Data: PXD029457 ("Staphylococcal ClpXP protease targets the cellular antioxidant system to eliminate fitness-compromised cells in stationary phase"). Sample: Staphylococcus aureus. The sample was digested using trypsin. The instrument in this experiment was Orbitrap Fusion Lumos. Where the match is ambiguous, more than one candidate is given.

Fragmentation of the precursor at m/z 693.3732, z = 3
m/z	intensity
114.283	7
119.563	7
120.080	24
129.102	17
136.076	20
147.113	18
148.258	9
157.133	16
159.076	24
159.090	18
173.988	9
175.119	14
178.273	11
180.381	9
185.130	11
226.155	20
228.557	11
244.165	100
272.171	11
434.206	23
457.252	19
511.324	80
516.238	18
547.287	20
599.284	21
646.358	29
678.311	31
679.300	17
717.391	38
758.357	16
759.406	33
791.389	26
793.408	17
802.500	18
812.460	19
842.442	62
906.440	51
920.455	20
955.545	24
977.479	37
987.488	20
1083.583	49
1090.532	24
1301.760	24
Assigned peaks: 147.11 (y1); 244.17 (y2); 511.32 (y5); 759.41 (y7); 906.44 (y8); 159.08 (b2); 434.21 (b5); 547.29 (b6); 646.36 (b7); 717.39 (b8); 129.10 (y1-H2O); 226.16 (y2-H2O); 842.44 (y8-CH4SO); 1083.58 (y11-CH4SO); 812.46 (b9-H2O); 157.13 (internal AL-CO); 185.13 (internal AL); 120.08 (immonium F)
Proposed sequence: TGAGFIVALTGAIM[Oxidation]TM[Oxidation]PGLPK [0.98]
Modifications: oxidation on M14 and oxidation on M16; Chemical formula: C93H156N22O27S2; Theoretical neutral mass: 2077.0952 Da; Share of listed intensity explained: 58%; Backbone bonds with an ion: 10 of 20; Organism: Staphylococcus aureus; Order taken from the database: T1-G2, A3-F5, L9-I13, T15-M16, P17-L19